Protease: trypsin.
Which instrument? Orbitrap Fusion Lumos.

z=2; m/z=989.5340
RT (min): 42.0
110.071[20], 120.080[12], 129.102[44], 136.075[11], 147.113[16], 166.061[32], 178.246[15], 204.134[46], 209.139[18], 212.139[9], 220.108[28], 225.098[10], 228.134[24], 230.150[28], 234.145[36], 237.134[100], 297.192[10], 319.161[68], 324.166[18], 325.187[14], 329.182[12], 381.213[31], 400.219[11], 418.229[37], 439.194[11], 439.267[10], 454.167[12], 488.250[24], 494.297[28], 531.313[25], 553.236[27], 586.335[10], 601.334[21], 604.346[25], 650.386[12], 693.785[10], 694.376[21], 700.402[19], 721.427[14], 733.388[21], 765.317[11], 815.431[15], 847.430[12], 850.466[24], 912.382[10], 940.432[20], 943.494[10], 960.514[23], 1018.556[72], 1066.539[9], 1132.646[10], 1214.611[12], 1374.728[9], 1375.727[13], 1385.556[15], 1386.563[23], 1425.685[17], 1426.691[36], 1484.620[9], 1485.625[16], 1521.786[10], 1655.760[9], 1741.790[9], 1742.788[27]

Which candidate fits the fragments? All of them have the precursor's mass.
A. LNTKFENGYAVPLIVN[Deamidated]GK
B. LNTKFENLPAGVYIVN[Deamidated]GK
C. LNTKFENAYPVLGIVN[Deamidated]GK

Choose B, LNTKFENLPAGVYIVN[Deamidated]GK. Count of matched b and y ions: 12 for A, 16 for B and 12 for C.

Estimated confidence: 0.99
What each peak is:
- imm(F), 120.080
- y1-H2O, 129.102
- imm(Y), 136.075
- y1, 147.113
- y2, 204.134
- b2, 228.134
- y3, 319.161
- int. NLP, 325.187
- b3, 329.182
- y4-H2O, 400.219
- y4, 418.229
- b4-H2O, 439.267
- int. PAGVY, 488.250
- y5, 531.313
- b5-H2O, 586.335
- int. PAGVYI, 601.334
- b5, 604.346
- y6, 694.376
- b6, 733.388
- b7, 847.430
- y8, 850.466
- b8-NH3, 943.494
- b8, 960.514
- y10, 1018.556
- y13, 1374.728
- y13 iso1, 1375.727
- y14, 1521.786